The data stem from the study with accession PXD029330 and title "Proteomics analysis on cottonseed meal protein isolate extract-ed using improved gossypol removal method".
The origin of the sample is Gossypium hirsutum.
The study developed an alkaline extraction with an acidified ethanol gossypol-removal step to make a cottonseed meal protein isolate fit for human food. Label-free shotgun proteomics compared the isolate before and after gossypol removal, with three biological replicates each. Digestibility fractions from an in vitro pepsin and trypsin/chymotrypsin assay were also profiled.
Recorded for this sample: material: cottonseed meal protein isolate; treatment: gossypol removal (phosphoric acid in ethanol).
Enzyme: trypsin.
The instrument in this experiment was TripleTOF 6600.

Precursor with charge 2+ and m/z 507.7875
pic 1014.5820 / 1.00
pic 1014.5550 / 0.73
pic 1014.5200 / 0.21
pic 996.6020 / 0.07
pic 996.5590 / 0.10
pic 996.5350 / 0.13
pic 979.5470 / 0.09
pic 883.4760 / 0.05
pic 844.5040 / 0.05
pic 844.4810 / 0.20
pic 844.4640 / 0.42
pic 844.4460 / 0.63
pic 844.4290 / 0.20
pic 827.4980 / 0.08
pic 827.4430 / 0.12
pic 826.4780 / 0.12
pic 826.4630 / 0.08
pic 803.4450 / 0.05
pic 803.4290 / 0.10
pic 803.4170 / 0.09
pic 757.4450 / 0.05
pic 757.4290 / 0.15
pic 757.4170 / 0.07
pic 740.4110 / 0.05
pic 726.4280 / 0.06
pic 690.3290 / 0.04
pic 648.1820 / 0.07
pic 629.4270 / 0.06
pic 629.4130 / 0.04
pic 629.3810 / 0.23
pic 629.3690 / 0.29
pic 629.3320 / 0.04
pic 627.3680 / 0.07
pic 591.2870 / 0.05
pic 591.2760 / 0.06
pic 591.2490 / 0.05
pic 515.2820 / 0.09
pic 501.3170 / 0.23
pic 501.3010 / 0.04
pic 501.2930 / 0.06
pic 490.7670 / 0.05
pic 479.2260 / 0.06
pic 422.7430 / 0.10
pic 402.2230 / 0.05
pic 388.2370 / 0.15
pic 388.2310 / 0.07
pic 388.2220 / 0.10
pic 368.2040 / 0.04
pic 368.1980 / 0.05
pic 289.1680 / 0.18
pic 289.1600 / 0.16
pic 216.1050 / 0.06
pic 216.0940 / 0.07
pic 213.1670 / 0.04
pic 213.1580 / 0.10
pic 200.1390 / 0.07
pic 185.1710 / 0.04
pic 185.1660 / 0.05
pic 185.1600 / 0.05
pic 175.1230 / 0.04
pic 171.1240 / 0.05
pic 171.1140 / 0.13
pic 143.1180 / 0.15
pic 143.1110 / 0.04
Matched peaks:
y_2+ +NR 289.1600
y_3+ +V 388.2310
y_4+ +L 501.3170
y_5+ +Q 629.3690
y_6+ +Q 757.4290
y_7+ +S 844.4640
y_7++ 422.7430
b_2+ +GL 171.1140
b_7+ 726.4280
y_6-NH3+ 740.4110
y_7-H2O+ 826.4630
y_7-NH3+ 827.4430
b_4-H2O+ 368.1980
a_2+ 143.1180
Ranked matches: {"GLSQQLVNR": 0.99}
Elemental formula: C42H75N15O14
Monoisotopic mass: 1013.5618 Da
Mass error: -1.3 ppm
Backbone bonds with an ion: 6 of 8
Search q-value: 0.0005
Protein's organism: Gossypium hirsutum
Neutral mass: 1013.560 Da
Residues the ladder does not order: G1-L2, N8-R9